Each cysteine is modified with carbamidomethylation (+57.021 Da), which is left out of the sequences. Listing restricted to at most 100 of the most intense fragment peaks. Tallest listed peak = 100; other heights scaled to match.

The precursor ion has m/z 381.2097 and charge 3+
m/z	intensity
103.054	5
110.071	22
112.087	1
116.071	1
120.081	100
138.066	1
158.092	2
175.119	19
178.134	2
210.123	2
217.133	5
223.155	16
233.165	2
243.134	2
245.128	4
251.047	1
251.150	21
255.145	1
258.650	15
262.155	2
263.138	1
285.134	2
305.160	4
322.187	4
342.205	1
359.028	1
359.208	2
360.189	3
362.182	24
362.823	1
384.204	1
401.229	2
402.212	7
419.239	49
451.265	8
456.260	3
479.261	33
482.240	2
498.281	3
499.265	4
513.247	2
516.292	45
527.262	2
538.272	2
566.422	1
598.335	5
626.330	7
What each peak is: y1+ 175.119; y2+ 322.187; y3+ 419.239; y3++ 210.123; y4+ 516.292; y4++ 258.650; b2+ 251.150; b4+ 479.261; b5+ 626.330; y1-NH3+ 158.092; y2-NH3+ 305.160; y3-H2O+ 401.229; y3-NH3+ 402.212; y4-H2O+ 498.281; y4-NH3+ 499.265; b3-H2O+ 362.182; a2+ 223.155; a4+ 451.265; a5+ 598.335; internal FP-CO 217.133; internal IE 243.134; internal FP 245.128; internal IEV 342.205; imm H 110.071; imm R-NH3 112.087; imm F 120.081
Best candidate: HIEVFPPFR
Estimated confidence: 99%
Molecular formula: C56H80N14O12
Calculated mass: 1140.6080 Da
Share of listed intensity explained: 91%
Observed mass: 1140.607 Da

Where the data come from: The analysed material came from Homo sapiens. Recorded for this sample: material: ejaculated spermatozoa. Proteolysis was carried out with trypsin. Fragmentation by HCD.